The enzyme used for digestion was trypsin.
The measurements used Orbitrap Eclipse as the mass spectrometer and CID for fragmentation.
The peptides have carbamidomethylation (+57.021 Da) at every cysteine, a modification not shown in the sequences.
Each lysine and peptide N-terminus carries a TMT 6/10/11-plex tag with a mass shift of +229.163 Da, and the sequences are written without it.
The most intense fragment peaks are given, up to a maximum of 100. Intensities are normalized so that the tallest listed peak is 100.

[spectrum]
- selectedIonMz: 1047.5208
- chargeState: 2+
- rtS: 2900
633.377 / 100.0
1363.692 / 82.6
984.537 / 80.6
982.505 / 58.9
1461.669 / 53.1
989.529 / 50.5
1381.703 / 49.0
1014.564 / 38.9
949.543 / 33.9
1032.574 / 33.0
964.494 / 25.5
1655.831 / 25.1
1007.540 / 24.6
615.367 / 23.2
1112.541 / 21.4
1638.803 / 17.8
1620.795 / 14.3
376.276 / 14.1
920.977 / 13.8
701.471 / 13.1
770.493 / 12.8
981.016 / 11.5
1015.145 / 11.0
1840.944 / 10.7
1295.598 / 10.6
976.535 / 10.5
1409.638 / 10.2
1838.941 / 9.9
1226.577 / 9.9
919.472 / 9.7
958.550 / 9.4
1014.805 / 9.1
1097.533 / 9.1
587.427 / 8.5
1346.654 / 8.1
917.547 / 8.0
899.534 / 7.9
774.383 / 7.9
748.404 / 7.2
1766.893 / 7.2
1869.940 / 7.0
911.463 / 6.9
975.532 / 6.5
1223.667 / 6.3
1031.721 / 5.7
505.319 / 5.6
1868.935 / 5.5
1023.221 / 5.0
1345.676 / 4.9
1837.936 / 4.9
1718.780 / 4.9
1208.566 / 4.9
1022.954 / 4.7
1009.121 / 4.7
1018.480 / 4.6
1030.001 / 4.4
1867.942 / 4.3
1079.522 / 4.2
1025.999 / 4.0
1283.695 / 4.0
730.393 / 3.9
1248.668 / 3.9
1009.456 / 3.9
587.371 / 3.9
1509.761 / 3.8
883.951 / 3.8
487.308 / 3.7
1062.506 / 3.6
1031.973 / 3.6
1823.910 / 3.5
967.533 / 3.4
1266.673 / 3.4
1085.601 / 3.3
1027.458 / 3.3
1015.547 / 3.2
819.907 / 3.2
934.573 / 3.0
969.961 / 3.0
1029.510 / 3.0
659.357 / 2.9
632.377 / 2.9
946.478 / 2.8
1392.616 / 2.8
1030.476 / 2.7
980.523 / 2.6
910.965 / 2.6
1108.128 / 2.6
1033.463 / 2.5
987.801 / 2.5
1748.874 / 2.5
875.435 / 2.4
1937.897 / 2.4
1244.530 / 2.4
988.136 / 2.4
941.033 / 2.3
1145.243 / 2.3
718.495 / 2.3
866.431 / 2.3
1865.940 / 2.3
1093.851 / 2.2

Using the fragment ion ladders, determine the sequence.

Neutral mass 2093.027 Da (precursor m/z 1047.5208, 2+).

y series, read from the C-terminus, starting from water plus a proton (19.018):
y1 376.276: +357.258 = K(+229.16)
y2 505.319: +129.043 = E
y(n) 633.377: +128.058 = tentatively Q, or A + G, order unknown
y(n) 748.404: +115.027 = D
y(n) 911.463: +163.059 = Y
y(n) 982.505: +71.042 = A
y(n) 1097.533: +115.028 = D
y(n) 1226.577: +129.044 = E
Step from the final y ion to the whole peptide (MH+): 867.46 = an unassigned stretch

With a proton (1.007) as the starting point, the b ladder from the N-terminus reads:
b1 587.427: +586.420 = K(+229.16) with the terminal +229.16
b2 701.471: +114.044 = N
b(n) 1112.541: +411.070 = an unassigned stretch
b(n) 1461.669: +349.128 = tentatively W + Y, order unknown
b(n) 1718.780: +257.111 = tentatively A + W, or E + Q, order unknown
From the last b ion to the whole peptide (MH+, less water): 357.24 = K(+229.16)

Joining the ladders at b 701.471 and y 1226.577: 166.99 = S(+79.97)

The steps fix KNS[Phospho]EDAYD(128.058 Da)EK, where a mass stands for residues that they leave open.

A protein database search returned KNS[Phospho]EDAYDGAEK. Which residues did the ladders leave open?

128.058 = GA (calculated 128.059)
Total: 2093.029 Da calculated, 2093.027 Da from the precursor.

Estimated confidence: 99%
Peak annotations:
y4	633.38
b8-H3PO4	1363.69
y7	982.51
b8	1461.67
b5-H3PO4	1014.56
y7-H2O	964.49
y4-H2O	615.37
b5	1112.54
b11-H3PO4	1620.80
y1	376.28
b2	701.47
b3-H3PO4	770.49
y10-H3PO4	1295.60
y11-H3PO4	1409.64
y9	1226.58
y8	1097.53
b1	587.43
b4-H3PO4	899.53
y5	748.40
y6	911.46
y2	505.32
b11	1718.78
y9-H2O	1208.57
y8-H2O	1079.52
y5-H2O	730.39
b7-H3PO4	1248.67
y2-H2O	487.31
b6-H3PO4	1085.60